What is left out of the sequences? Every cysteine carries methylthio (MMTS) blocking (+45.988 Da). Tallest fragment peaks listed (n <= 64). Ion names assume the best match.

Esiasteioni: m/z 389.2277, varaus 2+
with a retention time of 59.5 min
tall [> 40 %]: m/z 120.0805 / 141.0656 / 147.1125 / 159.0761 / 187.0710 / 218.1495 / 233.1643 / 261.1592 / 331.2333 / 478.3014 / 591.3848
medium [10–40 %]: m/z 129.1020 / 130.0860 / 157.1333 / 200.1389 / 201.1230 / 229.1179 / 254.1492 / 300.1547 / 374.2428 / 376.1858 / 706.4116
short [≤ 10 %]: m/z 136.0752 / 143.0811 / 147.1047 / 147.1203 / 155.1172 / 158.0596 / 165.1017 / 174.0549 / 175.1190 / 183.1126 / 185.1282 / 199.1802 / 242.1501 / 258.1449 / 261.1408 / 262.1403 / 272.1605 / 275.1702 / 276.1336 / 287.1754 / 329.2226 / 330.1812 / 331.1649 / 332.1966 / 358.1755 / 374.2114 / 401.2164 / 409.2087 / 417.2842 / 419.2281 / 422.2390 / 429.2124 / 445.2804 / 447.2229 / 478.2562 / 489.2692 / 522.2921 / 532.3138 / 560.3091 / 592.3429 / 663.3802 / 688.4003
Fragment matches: y1+ +K (147.1125), y2+ +A (218.1495), y3+ +I (331.2333), y4+ +F (478.3014), y5+ +L (591.3848), y6+ +D (706.4116), b2+ +AD (187.0710), b3+ +L (300.1547), b4+ +F (447.2229), b5+ +I (560.3091), y1-H2O+ (129.1020), y1-NH3+ (130.0860), y2-H2O+ (200.1389), y2-NH3+ (201.1230), y6-H2O+ (688.4003), b4-H2O+ (429.2124), a2+ (159.0761), a3+ (272.1605), a4+ (419.2281), a5+ (532.3138), int(IA-CO) (157.1333), int(IA) (185.1282), int(DL) (229.1179), int(LF-CO) (233.1643), int(LF) (261.1592), int(FIA) (332.1966), int(LFI) (374.2428), int(DLF) (376.1858), int(LFIA) (445.2804), int(DLFI) (489.2692), immonium F (120.0805)
Top candidate: ADLFIAK (0.99)
PTMs: none
Calculated mass: 776.4432 Da
Error: -3.1 ppm
Share of listed intensity explained: 83%
Cleavages seen: 6 of 6
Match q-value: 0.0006
Organism: Marchantia polymorpha
Observed mass: 776.441 Da
Order not shown by the fragments: none

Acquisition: Origin (species): Marchantia polymorpha. The proteins underwent trypsin digestion. Fragment spectra were generated by HCD and measured on Orbitrap Exploris 480.